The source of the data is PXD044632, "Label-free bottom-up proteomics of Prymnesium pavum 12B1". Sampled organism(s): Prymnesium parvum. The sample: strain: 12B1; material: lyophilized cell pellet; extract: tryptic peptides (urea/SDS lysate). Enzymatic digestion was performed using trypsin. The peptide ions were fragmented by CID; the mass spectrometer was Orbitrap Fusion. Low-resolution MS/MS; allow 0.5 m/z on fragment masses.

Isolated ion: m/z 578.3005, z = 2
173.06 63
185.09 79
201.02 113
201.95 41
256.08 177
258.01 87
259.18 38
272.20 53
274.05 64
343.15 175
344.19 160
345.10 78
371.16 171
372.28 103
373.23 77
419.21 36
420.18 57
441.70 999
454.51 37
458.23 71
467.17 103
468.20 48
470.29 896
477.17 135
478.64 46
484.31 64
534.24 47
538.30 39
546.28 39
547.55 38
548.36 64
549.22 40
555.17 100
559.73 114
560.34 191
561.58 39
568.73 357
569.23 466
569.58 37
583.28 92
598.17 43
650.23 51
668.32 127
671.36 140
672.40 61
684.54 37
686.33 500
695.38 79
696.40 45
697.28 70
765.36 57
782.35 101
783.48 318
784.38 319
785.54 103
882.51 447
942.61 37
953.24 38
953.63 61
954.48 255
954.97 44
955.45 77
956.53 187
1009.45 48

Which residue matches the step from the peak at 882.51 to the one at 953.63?
The gap is 71.12, which matches alanine (A), residue mass 71.04.

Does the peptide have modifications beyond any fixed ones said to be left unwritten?
No, none to report.

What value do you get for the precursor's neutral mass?
Multiplying (m/z − 1.00728) by 2 gives a neutral mass of 1154.586 Da.

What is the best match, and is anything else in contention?
1. DSAPTTLPTPR: 0.99

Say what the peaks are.
185.09 is b2-H2O+, 256.08 is b3-H2O+, 272.20 is y2+, 274.05 is b3+, 343.15 is a4+, 371.16 is b4+, 373.23 is y3+, 441.70 is y8++, 470.29 is y4+, 477.17 is y9++, 555.17 is b6-H2O+, 569.23 is p-H2O++, 583.28 is y5+, 668.32 is b7-H2O+, 684.54 is y6+, 686.33 is b7+, 765.36 is b8-H2O+, 783.48 is b8+, 882.51 is y8+, 953.63 is y9+

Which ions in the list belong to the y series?
y2, y3, y4, y5, y6, y8 and y9.

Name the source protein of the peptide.
Uncharacterized protein (AB1Y20_015150, A0AB34JZJ6), residues 220 to 230.

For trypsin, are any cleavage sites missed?
None.

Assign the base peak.
m/z 441.70 is due to y8++, that is, the last 8 residues (PTTLPTPR), charge 2+.